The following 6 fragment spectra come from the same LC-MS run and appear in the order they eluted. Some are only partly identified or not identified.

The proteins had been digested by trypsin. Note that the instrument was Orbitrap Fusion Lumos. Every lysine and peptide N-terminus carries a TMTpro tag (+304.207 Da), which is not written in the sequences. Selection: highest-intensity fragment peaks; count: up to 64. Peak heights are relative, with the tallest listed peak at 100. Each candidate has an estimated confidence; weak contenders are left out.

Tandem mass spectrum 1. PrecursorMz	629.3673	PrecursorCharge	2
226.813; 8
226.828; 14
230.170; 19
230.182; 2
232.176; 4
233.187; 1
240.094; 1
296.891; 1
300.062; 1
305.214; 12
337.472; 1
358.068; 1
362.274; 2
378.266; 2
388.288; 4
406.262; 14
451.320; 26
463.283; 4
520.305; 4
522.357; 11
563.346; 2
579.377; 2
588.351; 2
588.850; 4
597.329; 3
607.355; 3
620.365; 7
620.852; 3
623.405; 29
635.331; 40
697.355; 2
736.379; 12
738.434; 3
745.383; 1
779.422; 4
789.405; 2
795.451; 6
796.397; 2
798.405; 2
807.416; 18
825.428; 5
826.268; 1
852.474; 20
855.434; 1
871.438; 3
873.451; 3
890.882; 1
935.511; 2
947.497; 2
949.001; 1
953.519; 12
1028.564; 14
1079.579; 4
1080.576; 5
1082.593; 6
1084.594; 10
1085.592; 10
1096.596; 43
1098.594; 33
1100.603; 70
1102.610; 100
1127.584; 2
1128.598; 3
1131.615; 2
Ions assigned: 451.320 [y1 +K], 522.357 [y2 +A], 623.405 [y3 +T], 738.434 [y4 +D], 795.451 [y5 +G], 852.474 [y6 +G], 406.262 [b1 +T], 463.283 [b2 +G], 520.305 [b3 +G], 635.331 [b4 +D], 736.379 [b5 +T], 807.416 [b6 +A], 789.405 [b6-H2O], 378.266 [a1], 779.422 [a6], 620.365 [prec-H2O(2+)], 620.852 [prec-NH3(2+)], 305.214 [whole tag]
Potential peptides:
1. TGGDTAK - 0.95

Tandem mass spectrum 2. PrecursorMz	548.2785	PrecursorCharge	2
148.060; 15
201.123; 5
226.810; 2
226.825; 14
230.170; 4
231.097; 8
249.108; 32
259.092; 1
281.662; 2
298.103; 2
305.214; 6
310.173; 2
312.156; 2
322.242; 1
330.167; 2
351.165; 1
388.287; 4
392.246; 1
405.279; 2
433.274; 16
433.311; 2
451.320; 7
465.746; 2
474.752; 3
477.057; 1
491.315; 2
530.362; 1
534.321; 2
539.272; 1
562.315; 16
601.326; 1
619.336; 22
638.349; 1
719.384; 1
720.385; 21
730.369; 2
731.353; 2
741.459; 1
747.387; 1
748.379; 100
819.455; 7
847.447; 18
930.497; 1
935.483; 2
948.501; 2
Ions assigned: 148.060 [y1 +E], 249.108 [y2 +T], 433.274 [b1 +Q], 562.315 [b2 +E], 619.336 [b3 +G], 748.379 [b4 +E], 847.447 [b5 +V], 948.501 [b6 +T], 231.097 [y2-H2O], 330.167 [y3-H2O], 601.326 [b3-H2O], 730.369 [b4-H2O], 731.353 [b4-NH3], 405.279 [a1], 534.321 [a2], 720.385 [a4], 819.455 [a5], 539.272 [prec-H2O(2+)], 201.123 [int VT], 305.214 [whole tag]
Potential peptides:
1. QEGEVTE - 0.95

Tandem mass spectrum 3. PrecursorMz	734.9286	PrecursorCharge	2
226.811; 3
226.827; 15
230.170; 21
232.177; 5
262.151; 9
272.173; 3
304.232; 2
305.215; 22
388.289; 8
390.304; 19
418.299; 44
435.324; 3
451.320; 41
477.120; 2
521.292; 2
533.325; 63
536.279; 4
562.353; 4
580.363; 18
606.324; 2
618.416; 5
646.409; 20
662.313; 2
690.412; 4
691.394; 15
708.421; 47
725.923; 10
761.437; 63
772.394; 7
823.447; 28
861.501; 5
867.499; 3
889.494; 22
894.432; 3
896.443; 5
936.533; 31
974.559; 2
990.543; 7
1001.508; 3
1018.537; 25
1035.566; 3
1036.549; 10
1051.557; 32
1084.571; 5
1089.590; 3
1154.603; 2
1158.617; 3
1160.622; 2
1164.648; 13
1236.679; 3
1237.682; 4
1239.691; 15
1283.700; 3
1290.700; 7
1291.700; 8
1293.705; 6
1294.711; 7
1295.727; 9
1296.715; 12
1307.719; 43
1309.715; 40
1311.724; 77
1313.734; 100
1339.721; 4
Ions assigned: 451.320 [y1 +K], 580.363 [y2 +E], 708.421 [y3 +Q], 823.447 [y4 +D], 936.533 [y5 +I], 1051.557 [y6 +D], 418.299 [b1 +I], 533.325 [b2 +D], 646.409 [b3 +I], 761.437 [b4 +D], 889.494 [b5 +Q], 1018.537 [b6 +E], 562.353 [y2-H2O], 690.412 [y3-H2O], 691.394 [y3-NH3], 1001.508 [b6-NH3], 390.304 [a1], 618.416 [a3], 861.501 [a5], 990.543 [a6], 725.923 [prec-H2O(2+)], 305.215 [whole tag]
Potential peptides:
1. IDIDQEK - 0.95

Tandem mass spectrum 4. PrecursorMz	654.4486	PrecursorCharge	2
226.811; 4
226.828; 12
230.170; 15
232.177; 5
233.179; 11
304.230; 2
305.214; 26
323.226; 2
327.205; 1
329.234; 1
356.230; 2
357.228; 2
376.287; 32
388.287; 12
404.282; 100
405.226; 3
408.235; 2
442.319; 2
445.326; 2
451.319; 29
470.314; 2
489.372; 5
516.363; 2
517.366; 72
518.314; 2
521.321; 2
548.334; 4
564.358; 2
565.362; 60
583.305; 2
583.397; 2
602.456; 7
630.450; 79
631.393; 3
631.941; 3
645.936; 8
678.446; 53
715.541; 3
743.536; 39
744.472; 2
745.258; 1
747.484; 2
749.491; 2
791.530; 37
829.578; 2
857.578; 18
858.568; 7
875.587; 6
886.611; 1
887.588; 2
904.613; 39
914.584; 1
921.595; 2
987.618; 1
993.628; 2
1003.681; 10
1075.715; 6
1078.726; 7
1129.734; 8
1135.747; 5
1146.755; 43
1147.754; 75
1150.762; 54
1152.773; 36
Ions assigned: none made
Potential peptides: not identified

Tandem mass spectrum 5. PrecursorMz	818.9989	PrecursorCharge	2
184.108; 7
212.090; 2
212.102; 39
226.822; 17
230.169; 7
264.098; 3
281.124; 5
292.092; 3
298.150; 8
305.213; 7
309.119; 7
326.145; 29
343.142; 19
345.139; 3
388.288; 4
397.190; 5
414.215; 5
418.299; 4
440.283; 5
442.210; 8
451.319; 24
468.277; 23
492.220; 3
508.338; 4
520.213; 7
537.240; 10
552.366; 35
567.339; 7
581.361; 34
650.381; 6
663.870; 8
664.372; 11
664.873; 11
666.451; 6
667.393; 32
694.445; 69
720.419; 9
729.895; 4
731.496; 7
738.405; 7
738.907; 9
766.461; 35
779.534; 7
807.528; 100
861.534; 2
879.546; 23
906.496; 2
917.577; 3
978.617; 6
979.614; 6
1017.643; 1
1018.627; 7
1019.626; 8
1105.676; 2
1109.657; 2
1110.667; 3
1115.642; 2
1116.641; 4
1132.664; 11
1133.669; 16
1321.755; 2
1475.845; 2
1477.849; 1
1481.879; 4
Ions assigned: 451.319 [y1 +K], 508.338 [y2 +G], 720.419 [y4 +PD], 906.496 [y5 +W], 1132.664 [y7 +LL], 418.299 [b1 +L], 731.496 [b4 +SLL], 917.577 [b5 +W], 1115.642 [y7-NH3], 305.213 [whole tag]
Potential peptides:
1. LSLLWPDGK - 0.80
2. something unlisted - 0.20
Probably mixed in: YLLLPNNPNMVIVDTK (3+, m/z 818.14): 552.366 [y2], 581.361 [b2], 667.393 [y3], 694.445 [b3], 766.461 [y4], 807.528 [b4], 879.546 [y5], 978.617 [y6], 1018.627 [b6], 1109.657 [y7]

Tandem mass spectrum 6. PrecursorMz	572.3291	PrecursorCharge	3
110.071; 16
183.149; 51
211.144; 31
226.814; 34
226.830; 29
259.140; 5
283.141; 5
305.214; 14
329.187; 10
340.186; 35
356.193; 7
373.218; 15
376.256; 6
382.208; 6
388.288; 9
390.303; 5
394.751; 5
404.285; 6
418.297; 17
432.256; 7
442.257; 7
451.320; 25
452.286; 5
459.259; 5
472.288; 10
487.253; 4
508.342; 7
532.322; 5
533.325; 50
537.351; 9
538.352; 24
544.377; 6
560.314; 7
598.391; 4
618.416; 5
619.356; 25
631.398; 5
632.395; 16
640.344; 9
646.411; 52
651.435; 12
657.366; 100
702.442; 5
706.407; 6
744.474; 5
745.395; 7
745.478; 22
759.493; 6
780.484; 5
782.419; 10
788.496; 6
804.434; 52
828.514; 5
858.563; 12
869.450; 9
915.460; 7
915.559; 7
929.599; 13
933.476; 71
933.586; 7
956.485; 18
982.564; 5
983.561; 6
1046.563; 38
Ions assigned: 373.218 [y3 +PTR], 472.288 [y4 +V], 619.356 [y5 +F], 782.419 [y6 +Y], 869.450 [y7 +S], 956.485 [y8 +S], 418.297 [b1 +I], 533.325 [b2 +D], 646.411 [b3 +I], 759.493 [b4 +I], 259.140 [y2-NH3], 356.193 [y3-NH3], 828.514 [b5-H2O], 390.303 [a1], 618.416 [a3], 305.214 [whole tag]
Potential peptides:
1. IDIISSYFVPTR - 0.99